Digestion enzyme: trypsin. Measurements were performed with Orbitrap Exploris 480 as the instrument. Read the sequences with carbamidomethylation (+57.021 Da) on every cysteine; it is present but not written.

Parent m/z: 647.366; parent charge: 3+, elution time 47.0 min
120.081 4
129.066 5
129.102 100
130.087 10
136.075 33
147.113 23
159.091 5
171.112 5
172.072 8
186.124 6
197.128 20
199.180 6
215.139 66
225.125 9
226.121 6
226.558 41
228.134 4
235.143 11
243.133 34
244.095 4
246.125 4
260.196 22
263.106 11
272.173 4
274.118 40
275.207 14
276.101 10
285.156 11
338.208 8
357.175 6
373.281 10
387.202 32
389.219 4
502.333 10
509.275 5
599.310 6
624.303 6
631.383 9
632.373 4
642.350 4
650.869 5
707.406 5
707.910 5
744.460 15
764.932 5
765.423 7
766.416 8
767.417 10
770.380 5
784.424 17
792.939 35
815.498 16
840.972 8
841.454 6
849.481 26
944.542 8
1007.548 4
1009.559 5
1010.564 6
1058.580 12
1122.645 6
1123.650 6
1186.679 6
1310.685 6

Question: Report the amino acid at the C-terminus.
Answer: Residue: lysine (K).

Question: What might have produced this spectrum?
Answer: ELIGNLNKNEALENIKK
Confidence in the match: near certain
Not ruled out: -

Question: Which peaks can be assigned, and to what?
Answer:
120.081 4 n/a
129.066 5 n/a
129.102 100 y1-18
130.087 10 y1-17
136.075 33 n/a
147.113 23 y1
159.091 5 n/a
171.112 5 int IG
172.072 8 int GN
186.124 6 n/a
197.128 20 n/a
199.180 6 n/a
215.139 66 a2
225.125 9 b2-18
226.121 6 n/a
226.558 41 n/a
228.134 4 int NL
235.143 11 n/a
243.133 34 b2
244.095 4 int NE
246.125 4 n/a
260.196 22 n/a
263.106 11 n/a
272.173 4 n/a
274.118 40 n/a
275.207 14 y2
276.101 10 n/a
285.156 11 int IGN
338.208 8 b3-18
357.175 6 int LEN
373.281 10 n/a
387.202 32 n/a
389.219 4 n/a
502.333 10 y4
509.275 5 b5-18
599.310 6 n/a
624.303 6 n/a
631.383 9 y5
632.373 4 n/a
642.350 4 y11-17^2
650.869 5 y11^2
707.406 5 y12^2
707.910 5 y12^2 13C
744.460 15 y6
764.932 5 n/a
765.423 7 n/a
766.416 8 n/a
767.417 10 n/a
770.380 5 n/a
784.424 17 y14-17^2
792.939 35 y14^2
815.498 16 y7
840.972 8 y15-17^2
841.454 6 n/a
849.481 26 y15^2
944.542 8 y8
1007.548 4 n/a
1009.559 5 n/a
1010.564 6 n/a
1058.580 12 y9
1122.645 6 n/a
1123.650 6 n/a
1186.679 6 y10
1310.685 6 n/a

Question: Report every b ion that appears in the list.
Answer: b2.